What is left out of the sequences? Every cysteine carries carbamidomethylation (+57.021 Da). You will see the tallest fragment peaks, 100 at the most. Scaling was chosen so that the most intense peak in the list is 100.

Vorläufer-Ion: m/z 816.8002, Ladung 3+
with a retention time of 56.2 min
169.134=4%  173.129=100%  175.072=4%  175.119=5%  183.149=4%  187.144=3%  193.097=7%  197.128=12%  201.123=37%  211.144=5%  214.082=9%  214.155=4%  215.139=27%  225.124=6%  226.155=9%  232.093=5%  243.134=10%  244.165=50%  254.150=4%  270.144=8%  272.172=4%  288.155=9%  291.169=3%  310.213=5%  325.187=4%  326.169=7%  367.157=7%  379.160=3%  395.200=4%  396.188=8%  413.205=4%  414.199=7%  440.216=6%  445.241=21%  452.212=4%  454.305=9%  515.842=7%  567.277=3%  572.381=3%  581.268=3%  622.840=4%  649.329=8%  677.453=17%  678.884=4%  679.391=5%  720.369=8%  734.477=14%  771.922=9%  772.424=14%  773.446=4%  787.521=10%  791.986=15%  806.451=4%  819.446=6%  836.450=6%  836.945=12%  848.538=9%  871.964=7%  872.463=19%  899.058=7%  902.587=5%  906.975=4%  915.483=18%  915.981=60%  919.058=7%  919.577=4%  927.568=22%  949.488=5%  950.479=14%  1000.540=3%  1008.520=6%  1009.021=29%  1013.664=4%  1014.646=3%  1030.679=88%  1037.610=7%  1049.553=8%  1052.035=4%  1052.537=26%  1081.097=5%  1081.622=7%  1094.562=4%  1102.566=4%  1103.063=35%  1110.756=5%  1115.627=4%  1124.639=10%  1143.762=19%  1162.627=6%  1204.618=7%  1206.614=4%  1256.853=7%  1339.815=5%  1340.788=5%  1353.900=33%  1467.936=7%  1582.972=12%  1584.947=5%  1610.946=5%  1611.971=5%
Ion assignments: {"244.165": "y2", "454.305": "y4", "1030.679": "y9", "515.842": "y9²⁺", "1143.762": "y10", "572.381": "y10²⁺", "1256.853": "y11", "1353.900": "y12", "677.453": "y12²⁺", "1467.936": "y13", "734.477": "y13²⁺", "1582.972": "y14", "791.986": "y14²⁺", "848.538": "y15²⁺", "899.058": "y16²⁺", "927.568": "y17²⁺", "1037.610": "y19²⁺", "1124.639": "y21²⁺", "201.123": "b2", "288.155": "b3", "226.155": "y2-H2O", "1013.664": "y9-NH3", "919.058": "y17-NH3²⁺", "1115.627": "y21-H2O²⁺", "270.144": "b3-H2O", "414.199": "b5-H2O", "173.129": "a2", "175.072": "int(SS)", "183.149": "int(PL-CO)", "187.144": "int(TI-CO)", "197.128": "int(TI-H2O)", "211.144": "int(PL)", "214.082": "int(SSG-H2O)", "215.139": "int(TI)", "232.093": "int(SSG)", "325.187": "int(NPL)", "379.160": "int(GYGT)", "440.216": "int(IDNP)"}
Peptide call: SISSGYGTIDNPLLPLRPLPLPK
Chance of being right: 0.99
Mods: none
Chemical formula: C113H186N28O32
Theoretical neutral mass: 2447.3788 Da
Intensity explained: 54%
Cleavages seen: 14 of 22
Protein: Uncharacterized protein (FRAAL3657, Q0RJL2)
Location: 109-131
Taxon: Frankia alni
Precursor neutral mass: 2447.379 Da
Stretches of unproven order: S1-I2, G5-Y6, P15-L19, P20-L21, P22-K23

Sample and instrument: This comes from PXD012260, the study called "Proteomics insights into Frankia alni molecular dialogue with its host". The sample originates from Frankia alni ACN14a. Experimental condition: strain: ACN14a. Proteins were proteolysed with trypsin. Acquired on Q Exactive.